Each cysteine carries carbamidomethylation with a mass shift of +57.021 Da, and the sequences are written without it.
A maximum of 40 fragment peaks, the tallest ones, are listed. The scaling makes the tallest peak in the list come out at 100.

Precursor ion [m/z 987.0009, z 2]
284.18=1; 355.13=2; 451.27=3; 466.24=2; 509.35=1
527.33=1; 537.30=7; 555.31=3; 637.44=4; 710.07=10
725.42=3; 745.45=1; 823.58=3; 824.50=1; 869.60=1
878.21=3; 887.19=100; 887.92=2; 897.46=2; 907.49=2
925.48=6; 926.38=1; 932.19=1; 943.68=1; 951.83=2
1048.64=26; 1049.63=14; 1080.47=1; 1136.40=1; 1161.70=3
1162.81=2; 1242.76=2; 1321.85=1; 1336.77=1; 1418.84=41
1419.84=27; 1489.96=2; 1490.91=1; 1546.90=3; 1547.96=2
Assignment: SLPEGAPCLPQWSVYIR (secure)
Modified residues: only the fixed ones
Elemental formula: C90H137N23O25S
Monoisotopic mass: 1971.9877 Da
Mass error: -0.2 ppm
Matched intensity: 91%
Bond coverage: 8 of 16
Observed mass: 1971.987 Da
Residues whose order the peaks leave open: S1-L2, P3-E4, G5-A6, P7-C8, P10-Q11, S13-V14, Y15-R17
Fragment annotation: y3+ = 451.27 | y5+ = 637.44 | y6+ = 823.58 | y8+ = 1048.64 | y9+ = 1161.70 | y11+ = 1418.84 | y11++ = 710.07 | y13+ = 1546.90 | y15++ = 887.19 | b6+ = 555.31 | b9+ = 925.48 | b12+ = 1336.77 | y15-H2O++ = 878.21 | b5-H2O+ = 466.24 | b6-H2O+ = 537.30 | b9-H2O+ = 907.49 | y6+ isotope = 824.50 | b9+ isotope = 926.38 | y8+ isotope = 1049.63 | y9+ isotope = 1162.81 | y11+ isotope = 1419.84 | y13+ isotope = 1547.96

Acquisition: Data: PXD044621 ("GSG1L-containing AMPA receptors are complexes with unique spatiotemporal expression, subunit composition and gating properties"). Source organism: Rattus norvegicus. The study characterises AMPA receptor complexes containing the auxiliary subunit GSG1L in rat brain. GSG1L-containing complexes were affinity purified from solubilized brain membranes of wild-type rats with three anti-GSG1L antibodies, with GSG1L knockout brain as negative control, and co-purified proteins were quantified by LC-MS/MS. The sample: material: brain membranes; extract: affinity purified protein complexes, in-gel tryptic digest. The peptides result from digestion with trypsin. The mass spectrometer used for acquisition was LTQ Orbitrap Elite. Fragments were measured at unit resolution, so match them within 0.5 m/z.